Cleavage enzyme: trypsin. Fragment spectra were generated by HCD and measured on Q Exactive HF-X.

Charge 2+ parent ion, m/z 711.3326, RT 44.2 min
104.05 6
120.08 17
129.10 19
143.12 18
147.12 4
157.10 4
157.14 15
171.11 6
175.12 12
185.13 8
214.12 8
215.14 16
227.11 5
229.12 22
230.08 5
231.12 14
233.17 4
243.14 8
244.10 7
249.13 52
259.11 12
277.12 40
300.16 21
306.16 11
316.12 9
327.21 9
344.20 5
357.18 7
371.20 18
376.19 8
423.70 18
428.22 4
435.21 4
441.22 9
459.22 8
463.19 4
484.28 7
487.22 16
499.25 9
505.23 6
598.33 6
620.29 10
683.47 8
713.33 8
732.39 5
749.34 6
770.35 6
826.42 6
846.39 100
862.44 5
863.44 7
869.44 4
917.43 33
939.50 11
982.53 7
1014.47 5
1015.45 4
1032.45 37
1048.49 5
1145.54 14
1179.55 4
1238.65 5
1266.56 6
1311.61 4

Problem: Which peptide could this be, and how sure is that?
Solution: EFLDAPENAEMR
ID confidence: 0.99

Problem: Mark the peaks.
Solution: y1 (175.12), y2 (306.16), y3 (435.21), y5 (620.29), y6 (749.34), y7 (846.39), y7(2+) (423.70), y8 (917.43), y9 (1032.45), y10 (1145.54), b2 (277.12), b4 (505.23), b2-H2O (259.11), b4-H2O (487.22), a2 (249.13), internal PE (227.11), internal LD (229.12), internal EN (244.10), Imm-M (104.05), Imm-F (120.08)
Looks chimeric with: AIDAILIAHEKND, 2+, precursor 711.89. Ions: b2 (185.13), b3 (300.16), b4 (371.20), y3 (376.19), b5 (484.28), y6 (713.33), y7 (826.42), y8 (939.50), y11 (1238.65)